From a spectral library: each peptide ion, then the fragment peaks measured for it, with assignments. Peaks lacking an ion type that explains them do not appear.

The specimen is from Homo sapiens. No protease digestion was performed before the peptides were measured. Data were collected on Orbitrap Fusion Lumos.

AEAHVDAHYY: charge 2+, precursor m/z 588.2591
110.071/12 <immonium H>
136.076/29 <immonium Y>
173.092/5 <a2>
182.081/4 <y1>
201.087/9 <b2>
209.103/7 <internal-AH>
345.143/20 <y2>
381.187/7 <a4>
409.182/9 <b4>
423.197/6 <internal-AHVD>
508.249/6 <b5>
553.240/8 <y4>
623.278/13 <b6>
668.267/10 <y5>
694.314/24 <b7>
767.335/16 <y6>
803.379/51 <a8>
831.373/99 <b8>
904.393/35 <y7>
966.440/15 <a9>
975.432/39 <y8>
994.434/23 <b9>
1175.511/100 <precursor>
Match confidence: 99%

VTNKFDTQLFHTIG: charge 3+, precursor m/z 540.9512
110.071/41 <immonium H>
120.081/53 <immonium F>
173.128/82 <a2>
201.123/65 <b2>
239.113/27 <internal-HT>
243.145/29 <internal-NK>
285.134/52 <internal-FH>
386.182/25 <internal-FHT>
398.218/29 <internal-LFH>
409.219/47 <y4-H2O>
427.229/49 <y4>
491.260/22 <internal-TNKF>
499.266/45 <internal-LFHT>
556.287/26 <y5-H2O>
574.299/36 <y5>
687.379/27 <y6>
752.378/24 <y13-H2O^2>
752.876/46 <y13-NH3^2>
934.462/33 <b8>
1031.515/36 <y9>
1178.583/82 <y10>
1288.656/46 <y11-H2O>
1521.772/100 <y13>
Match confidence: 99%